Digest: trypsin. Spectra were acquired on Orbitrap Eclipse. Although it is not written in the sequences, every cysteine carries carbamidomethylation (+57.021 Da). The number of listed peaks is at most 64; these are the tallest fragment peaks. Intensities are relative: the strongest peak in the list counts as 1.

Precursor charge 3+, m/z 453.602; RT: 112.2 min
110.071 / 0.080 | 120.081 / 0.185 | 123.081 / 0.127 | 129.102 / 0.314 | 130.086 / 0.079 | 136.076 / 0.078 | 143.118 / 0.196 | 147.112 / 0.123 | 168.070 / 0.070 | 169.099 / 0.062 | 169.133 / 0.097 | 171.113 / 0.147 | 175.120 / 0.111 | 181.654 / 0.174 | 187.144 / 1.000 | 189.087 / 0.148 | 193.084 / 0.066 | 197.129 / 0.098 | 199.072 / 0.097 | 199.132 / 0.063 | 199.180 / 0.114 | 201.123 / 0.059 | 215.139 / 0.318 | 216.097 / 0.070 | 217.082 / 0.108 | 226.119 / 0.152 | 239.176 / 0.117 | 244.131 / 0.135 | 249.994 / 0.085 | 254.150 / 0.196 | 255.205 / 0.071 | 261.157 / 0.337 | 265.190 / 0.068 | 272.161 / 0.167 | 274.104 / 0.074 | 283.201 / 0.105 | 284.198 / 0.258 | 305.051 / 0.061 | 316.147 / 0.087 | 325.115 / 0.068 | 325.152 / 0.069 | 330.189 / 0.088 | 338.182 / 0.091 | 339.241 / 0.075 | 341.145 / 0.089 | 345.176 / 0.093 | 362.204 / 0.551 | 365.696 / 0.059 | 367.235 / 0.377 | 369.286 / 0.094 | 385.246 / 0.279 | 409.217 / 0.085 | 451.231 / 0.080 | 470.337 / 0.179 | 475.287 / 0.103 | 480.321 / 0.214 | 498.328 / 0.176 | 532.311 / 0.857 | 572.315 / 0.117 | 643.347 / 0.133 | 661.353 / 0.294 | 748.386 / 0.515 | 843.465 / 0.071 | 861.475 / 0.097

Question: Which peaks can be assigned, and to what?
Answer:
ion	m/z
y1-18	129.102
y1-17	130.086
LG-28 internal	143.118
y1	147.112
LG internal	171.113
a2	187.144
SE-28 internal	189.087
b2-18	197.129
SE-18 internal	199.072
LS internal	201.123
b2	215.139
TN internal	216.097
SE internal	217.082
y2-17	244.131
GLT-18 internal	254.150
y2	261.157
GLT internal	272.161
SEG internal	274.104
LLG internal	284.198
y3-17	345.176
y3	362.204
y7-18^2	365.696
b4-18	367.235
b4	385.246
a5	470.337
y4	475.287
b5-18	480.321
b5	498.328
y5	532.311
y6-18	643.347
y6	661.353
y7	748.386
y8-18	843.465
y8	861.475

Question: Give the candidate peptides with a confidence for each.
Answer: TLLGLLSEGLTNK (fairly confident)

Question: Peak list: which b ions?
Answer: b2, b4 and b5.